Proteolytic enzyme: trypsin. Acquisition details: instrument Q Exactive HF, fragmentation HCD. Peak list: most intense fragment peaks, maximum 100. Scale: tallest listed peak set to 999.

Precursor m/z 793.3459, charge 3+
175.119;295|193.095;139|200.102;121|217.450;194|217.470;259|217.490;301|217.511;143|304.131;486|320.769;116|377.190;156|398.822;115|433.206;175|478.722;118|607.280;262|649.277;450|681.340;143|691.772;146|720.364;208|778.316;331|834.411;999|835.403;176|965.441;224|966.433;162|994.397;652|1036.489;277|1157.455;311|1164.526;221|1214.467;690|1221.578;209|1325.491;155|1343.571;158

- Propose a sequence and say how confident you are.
  HGLSPDLNMAQGYSEESEEER
ID confidence: 0.99

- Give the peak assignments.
  834.41: b8, 1214.47: y10, 994.40: y8, 649.28: y5, 778.32: y6, 1157.46: y9, 175.12: y1, 1036.49: b10, 607.28: b6, 965.44: b9, 1164.53: b11, 1221.58: b12, 720.36: b7, 433.21: y3, 377.19: b4-H2O, 1325.49: y11-NH3, 200.10: internal AQ

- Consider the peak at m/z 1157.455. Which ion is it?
  The ion y9 gives the peak at m/z 1157.455; it corresponds to the last 9 residues (YSEESEEER), charge 1+.